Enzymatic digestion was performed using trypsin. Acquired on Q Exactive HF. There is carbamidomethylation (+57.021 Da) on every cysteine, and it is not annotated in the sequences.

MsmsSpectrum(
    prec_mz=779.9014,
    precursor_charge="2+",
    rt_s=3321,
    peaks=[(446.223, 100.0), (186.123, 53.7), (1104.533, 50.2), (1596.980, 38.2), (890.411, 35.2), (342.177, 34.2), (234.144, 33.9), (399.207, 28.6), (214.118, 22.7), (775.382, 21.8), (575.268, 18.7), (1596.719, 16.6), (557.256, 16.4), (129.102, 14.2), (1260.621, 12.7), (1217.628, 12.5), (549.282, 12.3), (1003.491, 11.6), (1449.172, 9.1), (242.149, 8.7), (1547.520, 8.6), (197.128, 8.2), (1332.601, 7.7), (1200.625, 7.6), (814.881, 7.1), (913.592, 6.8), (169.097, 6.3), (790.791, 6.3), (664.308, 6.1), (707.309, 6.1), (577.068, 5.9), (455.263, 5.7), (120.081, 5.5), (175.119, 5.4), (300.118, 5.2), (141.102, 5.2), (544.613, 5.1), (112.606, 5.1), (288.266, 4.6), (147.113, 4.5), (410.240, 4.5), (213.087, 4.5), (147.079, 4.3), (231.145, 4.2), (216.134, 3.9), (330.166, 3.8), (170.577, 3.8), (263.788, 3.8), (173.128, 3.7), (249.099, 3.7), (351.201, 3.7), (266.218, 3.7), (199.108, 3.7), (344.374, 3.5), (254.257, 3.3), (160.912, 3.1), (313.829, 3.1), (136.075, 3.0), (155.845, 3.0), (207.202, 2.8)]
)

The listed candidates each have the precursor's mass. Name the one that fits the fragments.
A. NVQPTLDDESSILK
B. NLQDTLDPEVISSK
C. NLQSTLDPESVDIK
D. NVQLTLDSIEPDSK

D, namely NVQLTLDSIEPDSK.

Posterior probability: 0.99
Peak labels: 129.102 = y1-H2O+ | 147.113 = y1+ | 186.123 = a2+ | 213.087 = int. PD | 214.118 = b2+ | 216.134 = y2-H2O+ | 234.144 = y2+ | 242.149 = int. QL | 300.118 = int. PDS | 330.166 = int. TLD | 342.177 = b3+ | 446.223 = y4+ | 455.263 = b4+ | 557.256 = y5-H2O+ | 575.268 = y5+ | 775.382 = y7+ | 890.411 = y8+ | 1003.491 = y9+ | 1104.533 = y10+ | 1217.628 = y11+